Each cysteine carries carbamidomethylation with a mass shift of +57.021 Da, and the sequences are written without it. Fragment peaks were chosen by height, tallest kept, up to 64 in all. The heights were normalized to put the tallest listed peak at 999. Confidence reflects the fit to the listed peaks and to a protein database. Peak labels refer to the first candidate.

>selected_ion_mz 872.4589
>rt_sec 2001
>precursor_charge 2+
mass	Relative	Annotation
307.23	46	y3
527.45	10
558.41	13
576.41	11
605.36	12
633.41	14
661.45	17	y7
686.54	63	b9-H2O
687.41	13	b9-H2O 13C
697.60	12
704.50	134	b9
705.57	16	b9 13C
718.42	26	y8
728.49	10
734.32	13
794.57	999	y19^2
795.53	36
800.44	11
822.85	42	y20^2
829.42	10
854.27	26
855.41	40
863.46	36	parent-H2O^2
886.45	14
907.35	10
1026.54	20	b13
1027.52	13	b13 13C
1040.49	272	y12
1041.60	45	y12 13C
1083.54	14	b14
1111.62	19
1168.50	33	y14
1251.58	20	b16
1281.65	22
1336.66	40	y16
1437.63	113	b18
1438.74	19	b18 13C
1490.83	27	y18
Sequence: VGPPGPAGAPGPAGPAGEPGK[Label:13C(6)]
How sure: 99%
Mods: a heavy SILAC label on K21; Calculated monoisotopic mass: 1742.9047 Da; Intensity explained: 88%; Backbone bonds with an ion: 10 of 20; Protein: Collagen alpha-2(V) chain (Col5a2, Q3U962); Protein positions: 915-935; Organism: Mus musculus; Observed mass: 1742.903 Da; Stretches of unproven order: P4-G5, P6-A7, G8-A9, P10-A13, P15-A16, G17-E18, P19-K21

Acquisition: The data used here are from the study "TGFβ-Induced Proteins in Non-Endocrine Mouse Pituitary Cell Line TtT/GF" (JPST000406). In terms of species, the sample is from Mus musculus. Sample conditions: strain: TtT/GF; material: cultured cells; silac mix: vehicle (light) and TGFβ (heavy); fraction: fraction 14. The proteins were cleaved with trypsin. Instrument for these spectra: LTQ Orbitrap. Fragment m/z values are accurate only to about 0.5.